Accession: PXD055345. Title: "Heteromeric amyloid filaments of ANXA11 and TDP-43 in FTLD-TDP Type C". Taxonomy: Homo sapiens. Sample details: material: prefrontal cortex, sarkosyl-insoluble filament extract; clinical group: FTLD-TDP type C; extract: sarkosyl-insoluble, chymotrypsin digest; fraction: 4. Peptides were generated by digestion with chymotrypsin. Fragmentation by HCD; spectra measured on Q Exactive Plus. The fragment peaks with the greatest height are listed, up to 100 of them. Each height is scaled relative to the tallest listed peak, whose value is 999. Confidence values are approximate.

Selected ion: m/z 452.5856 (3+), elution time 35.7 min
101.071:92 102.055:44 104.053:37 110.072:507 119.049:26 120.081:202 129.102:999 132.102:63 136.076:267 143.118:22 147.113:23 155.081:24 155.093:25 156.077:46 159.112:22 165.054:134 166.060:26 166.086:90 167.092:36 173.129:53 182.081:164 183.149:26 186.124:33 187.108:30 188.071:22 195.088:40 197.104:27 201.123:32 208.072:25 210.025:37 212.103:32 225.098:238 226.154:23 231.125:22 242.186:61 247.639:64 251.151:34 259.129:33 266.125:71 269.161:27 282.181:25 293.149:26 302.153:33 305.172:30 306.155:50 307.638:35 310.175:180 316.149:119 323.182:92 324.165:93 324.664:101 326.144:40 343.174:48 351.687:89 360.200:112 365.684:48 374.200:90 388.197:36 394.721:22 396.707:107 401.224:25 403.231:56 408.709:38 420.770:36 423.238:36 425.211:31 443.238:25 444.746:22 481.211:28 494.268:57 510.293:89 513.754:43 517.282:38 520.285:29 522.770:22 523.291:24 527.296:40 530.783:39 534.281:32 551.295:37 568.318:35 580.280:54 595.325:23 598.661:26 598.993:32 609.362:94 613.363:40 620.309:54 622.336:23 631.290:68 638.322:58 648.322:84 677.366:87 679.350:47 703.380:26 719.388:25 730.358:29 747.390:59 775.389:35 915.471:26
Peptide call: KGHPNNVVSIKY
Confidence: high, 99%
Theoretical neutral mass: 1354.7357 Da; Matched intensity: 34%; Bonds covered: 8 of 11; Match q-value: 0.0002; Organism: Homo sapiens; Neutral mass: 1354.735 Da
Assigned peaks: 110.072 is imm H; 136.076 is imm Y; 182.081 is y1+; 186.124 is b2+; 259.129 is b5-NH3++; 293.149 is y2-NH3+; 305.172 is b3-H2O+; 306.155 is b3-NH3+; 310.175 is y2+; 316.149 is b6-NH3++; 323.182 is b3+; 324.664 is b6++; 326.144 is int(PNN); 365.684 is b7-NH3++; 374.200 is b7++; 403.231 is y7-NH3++; 425.211 is int(PNNV); 510.293 is y4+; 534.281 is b5+; 609.362 is y5+; 631.290 is b6-NH3+; 648.322 is b6+; 730.358 is b7-NH3+; 747.390 is b7+